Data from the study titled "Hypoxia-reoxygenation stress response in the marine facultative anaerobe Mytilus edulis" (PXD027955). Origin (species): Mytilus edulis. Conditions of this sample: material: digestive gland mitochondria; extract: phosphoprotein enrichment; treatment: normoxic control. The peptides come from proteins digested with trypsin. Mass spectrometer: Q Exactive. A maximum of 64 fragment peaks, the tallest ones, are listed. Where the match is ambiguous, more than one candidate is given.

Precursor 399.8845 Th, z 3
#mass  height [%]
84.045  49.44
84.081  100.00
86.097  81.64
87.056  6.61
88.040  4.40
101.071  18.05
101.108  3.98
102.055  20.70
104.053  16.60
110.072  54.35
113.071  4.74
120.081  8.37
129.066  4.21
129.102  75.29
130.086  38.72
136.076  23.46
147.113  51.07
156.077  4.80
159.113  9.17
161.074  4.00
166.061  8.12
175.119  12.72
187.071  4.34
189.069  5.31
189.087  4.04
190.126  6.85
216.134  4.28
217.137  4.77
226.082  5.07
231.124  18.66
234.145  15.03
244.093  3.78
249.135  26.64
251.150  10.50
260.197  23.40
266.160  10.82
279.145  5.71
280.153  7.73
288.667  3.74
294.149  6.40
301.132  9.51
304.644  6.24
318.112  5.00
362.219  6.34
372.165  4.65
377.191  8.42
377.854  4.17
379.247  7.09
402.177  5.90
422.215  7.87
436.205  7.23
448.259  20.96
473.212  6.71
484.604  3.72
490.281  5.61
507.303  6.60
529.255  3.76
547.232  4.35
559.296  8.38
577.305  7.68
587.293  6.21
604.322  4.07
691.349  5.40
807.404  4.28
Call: KHLQNEGMIK
Estimated confidence: 0.99
Mods: none
Chemical formula: C51H88N16O15S
Theoretical neutral mass: 1196.6336 Da
Intensity explained: 76%
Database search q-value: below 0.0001
Order not fixed by the main ion series: K1-H2
Peak identities: 84.045 = E-H2O immonium | 84.081 = K-NH3 immonium | 86.097 = L/I immonium | 87.056 = N immonium | 101.071 = Q immonium | 101.108 = a1 | 102.055 = E immonium | 104.053 = M immonium | 110.072 = H immonium | 129.102 = y1-H2O | 130.086 = y1-NH3 | 147.113 = y1 | 161.074 = internal GM-CO | 187.071 = internal EG | 189.069 = internal GM | 190.126 = b3 2+ | 226.082 = internal NE-H2O | 244.093 = internal NE | 249.135 = b2-NH3 | 251.150 = internal HL | 260.197 = y2 | 266.160 = b2 | 280.153 = y5-H2O 2+ | 318.112 = internal EGM | 362.219 = b3-NH3 | 379.247 = b3 | 448.259 = y4 | 490.281 = b4-NH3 | 507.303 = b4 | 559.296 = y5-H2O | 577.305 = y5 | 604.322 = b5-NH3 | 691.349 = y6 | 807.404 = b7